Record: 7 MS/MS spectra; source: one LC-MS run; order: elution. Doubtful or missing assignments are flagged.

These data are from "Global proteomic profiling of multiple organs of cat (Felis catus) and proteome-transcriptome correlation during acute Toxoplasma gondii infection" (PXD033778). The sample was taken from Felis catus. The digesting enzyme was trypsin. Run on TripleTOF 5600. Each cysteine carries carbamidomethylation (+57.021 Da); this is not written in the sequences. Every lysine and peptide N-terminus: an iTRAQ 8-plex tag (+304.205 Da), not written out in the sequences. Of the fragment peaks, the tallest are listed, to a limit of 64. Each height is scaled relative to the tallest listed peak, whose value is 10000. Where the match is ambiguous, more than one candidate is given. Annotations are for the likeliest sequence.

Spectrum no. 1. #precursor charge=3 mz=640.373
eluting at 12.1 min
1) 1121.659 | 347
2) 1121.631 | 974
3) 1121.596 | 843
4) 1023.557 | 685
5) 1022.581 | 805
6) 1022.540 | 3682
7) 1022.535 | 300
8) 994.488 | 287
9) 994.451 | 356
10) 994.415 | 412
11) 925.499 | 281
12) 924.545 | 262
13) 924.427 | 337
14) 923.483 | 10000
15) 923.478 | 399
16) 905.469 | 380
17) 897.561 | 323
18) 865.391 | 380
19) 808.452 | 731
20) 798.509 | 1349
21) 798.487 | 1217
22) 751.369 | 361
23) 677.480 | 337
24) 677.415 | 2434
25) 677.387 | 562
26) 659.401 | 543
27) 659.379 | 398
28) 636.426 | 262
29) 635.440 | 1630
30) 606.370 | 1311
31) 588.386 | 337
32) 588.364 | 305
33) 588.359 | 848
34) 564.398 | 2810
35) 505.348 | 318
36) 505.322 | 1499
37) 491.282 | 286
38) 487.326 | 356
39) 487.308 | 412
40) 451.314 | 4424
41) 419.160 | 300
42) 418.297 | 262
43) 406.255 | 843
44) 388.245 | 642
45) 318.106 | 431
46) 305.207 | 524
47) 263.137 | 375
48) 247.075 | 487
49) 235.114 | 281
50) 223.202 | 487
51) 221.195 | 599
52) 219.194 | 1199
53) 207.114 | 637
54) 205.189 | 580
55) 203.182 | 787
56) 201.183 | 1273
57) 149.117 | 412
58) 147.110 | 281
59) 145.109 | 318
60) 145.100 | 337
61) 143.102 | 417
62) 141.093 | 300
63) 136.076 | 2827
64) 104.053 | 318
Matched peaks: no assignments
Possible identities: no confident match

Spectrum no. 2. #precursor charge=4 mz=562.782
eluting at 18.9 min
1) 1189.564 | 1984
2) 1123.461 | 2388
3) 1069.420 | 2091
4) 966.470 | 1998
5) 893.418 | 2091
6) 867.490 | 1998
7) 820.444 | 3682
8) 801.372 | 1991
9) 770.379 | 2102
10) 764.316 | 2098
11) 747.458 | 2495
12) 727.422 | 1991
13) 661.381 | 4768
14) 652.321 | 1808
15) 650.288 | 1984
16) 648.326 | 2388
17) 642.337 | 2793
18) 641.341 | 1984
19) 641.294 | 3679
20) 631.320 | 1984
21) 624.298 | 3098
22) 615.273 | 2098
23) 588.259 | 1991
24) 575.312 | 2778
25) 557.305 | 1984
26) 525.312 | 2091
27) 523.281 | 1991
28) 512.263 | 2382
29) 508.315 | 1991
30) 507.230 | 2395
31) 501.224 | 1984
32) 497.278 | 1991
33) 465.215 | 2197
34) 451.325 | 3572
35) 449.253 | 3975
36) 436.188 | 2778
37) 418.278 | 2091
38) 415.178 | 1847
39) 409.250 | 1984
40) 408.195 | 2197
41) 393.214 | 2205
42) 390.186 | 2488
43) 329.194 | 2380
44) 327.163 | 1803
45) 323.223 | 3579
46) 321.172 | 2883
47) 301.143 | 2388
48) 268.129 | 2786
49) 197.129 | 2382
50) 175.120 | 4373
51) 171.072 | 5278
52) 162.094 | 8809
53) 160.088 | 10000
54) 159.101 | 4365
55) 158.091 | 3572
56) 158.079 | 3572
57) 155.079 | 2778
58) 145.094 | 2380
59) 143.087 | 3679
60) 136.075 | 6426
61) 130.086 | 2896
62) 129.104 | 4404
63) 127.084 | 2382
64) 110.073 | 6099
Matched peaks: no assignments
Possible identities: no peptide assigned

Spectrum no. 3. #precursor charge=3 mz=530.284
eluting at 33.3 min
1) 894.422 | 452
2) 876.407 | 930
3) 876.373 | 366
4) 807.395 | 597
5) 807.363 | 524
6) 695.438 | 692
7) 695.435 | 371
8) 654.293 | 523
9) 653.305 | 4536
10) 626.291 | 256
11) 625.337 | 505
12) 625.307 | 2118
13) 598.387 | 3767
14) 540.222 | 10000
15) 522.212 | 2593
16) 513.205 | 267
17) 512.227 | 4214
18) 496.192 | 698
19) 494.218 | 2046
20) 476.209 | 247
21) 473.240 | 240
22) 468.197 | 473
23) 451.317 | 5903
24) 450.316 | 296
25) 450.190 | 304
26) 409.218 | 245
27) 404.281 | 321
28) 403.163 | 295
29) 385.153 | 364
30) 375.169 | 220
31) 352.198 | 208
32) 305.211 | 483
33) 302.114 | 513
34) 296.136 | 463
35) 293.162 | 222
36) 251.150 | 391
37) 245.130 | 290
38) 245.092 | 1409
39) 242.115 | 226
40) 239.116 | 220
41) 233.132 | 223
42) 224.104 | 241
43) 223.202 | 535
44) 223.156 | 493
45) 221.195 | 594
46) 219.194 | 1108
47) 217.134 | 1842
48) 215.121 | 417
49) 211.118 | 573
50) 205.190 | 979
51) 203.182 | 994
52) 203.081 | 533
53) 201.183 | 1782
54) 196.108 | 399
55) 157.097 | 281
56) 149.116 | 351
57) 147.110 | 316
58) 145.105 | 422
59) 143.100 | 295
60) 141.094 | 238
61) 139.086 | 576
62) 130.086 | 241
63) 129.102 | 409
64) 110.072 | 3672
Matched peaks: no assignments
Possible identities: no reliable match

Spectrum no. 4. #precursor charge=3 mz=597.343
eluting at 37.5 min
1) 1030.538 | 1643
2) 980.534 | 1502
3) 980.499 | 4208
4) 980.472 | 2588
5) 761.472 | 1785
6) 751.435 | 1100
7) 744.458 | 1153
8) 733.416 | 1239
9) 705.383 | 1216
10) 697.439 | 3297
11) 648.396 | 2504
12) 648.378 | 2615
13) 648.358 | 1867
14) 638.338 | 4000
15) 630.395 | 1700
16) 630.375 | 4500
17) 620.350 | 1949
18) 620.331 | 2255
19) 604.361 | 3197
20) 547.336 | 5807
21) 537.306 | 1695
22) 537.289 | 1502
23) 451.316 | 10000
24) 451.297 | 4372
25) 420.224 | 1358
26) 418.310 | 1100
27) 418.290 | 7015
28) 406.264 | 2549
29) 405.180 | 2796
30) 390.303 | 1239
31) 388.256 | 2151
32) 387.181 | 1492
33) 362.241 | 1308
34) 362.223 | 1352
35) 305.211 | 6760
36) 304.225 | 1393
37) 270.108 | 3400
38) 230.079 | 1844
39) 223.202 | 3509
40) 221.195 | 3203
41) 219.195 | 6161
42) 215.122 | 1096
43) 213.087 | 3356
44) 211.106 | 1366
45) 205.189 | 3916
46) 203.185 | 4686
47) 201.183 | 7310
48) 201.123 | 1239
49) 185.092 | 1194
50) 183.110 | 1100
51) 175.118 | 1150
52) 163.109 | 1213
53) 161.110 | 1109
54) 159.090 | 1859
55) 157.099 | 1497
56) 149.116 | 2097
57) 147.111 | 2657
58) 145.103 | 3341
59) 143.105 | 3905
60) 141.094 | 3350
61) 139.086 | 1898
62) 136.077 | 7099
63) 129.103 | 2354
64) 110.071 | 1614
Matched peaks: 451.316 is y1, 418.290 is b1, 547.336 is b2, 648.378 is b3, 761.472 is b4, 630.375 is b3-H2O, 390.303 is a1, 136.077 is immonium Y, 305.211 is intact tag
Possible identities:
- IETIPNGYFK | possible, 40%

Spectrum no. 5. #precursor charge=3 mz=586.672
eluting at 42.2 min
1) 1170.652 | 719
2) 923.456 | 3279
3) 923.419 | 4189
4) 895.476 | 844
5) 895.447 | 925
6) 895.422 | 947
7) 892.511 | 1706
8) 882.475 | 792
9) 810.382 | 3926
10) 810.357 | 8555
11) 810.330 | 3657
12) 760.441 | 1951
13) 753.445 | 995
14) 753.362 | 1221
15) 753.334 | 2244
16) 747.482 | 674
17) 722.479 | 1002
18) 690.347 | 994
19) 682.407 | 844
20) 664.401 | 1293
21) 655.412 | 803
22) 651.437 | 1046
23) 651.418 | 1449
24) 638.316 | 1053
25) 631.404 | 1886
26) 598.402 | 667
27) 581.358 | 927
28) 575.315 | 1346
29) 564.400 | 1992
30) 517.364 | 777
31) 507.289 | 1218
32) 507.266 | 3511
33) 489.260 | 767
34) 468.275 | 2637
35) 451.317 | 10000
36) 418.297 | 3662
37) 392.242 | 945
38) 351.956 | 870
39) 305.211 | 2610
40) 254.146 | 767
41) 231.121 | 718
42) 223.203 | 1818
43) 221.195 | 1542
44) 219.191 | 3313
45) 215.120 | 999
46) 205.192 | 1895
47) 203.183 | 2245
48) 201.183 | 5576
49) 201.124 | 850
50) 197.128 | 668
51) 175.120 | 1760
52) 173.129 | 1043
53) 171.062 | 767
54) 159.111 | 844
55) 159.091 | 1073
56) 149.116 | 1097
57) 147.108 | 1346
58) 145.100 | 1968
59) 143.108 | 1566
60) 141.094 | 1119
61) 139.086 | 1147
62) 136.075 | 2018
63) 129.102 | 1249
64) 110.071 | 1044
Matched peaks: no assignments
Possible identities: no confident match

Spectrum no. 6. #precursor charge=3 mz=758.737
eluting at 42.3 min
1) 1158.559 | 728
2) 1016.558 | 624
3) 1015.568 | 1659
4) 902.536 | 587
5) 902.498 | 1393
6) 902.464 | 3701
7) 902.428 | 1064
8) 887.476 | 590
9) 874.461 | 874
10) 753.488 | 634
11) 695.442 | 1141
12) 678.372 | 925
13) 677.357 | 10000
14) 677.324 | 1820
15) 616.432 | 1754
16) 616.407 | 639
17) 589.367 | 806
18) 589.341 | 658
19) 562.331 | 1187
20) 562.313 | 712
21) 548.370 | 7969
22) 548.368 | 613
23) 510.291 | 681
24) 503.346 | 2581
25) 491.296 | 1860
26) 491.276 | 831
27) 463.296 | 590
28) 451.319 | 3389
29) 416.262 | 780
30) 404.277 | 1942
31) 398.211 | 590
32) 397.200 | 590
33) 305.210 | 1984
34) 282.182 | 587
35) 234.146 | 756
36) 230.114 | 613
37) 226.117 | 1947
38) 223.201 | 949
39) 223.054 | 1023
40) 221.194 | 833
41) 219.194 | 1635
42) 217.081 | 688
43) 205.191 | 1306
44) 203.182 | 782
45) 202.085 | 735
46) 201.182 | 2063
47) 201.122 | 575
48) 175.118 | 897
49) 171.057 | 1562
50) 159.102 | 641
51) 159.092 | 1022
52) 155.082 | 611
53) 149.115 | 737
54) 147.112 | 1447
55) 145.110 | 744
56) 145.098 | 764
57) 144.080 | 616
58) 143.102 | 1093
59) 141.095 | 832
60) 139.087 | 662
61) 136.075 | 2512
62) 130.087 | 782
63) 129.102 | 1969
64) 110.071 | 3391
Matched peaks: 451.319 is y1, 548.370 is y2, 695.442 is y3, 491.296 is b1, 562.331 is b2, 677.357 is b3, 902.464 is b5, 1015.568 is b6, 678.372 is y9-NH3^2, 463.296 is a1, 159.092 is immonium W
Possible identities:
- WADPQISESNFFPK | probable, 95%
PTMs: only the fixed ones | Bonds covered: 8 of 13 | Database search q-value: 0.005 | Source protein: Nudix hydrolase domain-containing protein (NUDT9, A0ABI7YR93)

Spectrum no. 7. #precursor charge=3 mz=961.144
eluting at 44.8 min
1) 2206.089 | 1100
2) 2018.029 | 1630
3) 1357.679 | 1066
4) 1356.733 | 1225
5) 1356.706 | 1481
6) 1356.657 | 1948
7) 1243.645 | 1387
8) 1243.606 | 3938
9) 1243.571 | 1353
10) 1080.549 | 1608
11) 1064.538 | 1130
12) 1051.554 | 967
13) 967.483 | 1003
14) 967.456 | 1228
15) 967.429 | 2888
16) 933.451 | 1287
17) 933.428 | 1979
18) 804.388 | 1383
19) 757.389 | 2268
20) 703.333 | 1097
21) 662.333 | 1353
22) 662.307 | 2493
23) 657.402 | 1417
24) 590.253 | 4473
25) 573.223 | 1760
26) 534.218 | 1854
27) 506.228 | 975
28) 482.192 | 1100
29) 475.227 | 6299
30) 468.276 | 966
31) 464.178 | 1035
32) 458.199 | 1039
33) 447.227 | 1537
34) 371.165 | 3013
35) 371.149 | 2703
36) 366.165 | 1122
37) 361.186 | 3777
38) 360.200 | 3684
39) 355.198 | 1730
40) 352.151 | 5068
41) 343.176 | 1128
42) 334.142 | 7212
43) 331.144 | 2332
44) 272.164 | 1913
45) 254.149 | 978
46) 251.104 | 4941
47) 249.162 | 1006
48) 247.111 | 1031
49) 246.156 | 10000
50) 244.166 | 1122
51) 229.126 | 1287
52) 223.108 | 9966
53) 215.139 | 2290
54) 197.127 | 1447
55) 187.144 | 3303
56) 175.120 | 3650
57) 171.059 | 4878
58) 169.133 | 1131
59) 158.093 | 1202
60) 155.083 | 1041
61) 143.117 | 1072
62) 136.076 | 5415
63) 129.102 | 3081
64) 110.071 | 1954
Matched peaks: no assignments
Possible identities: no peptide assigned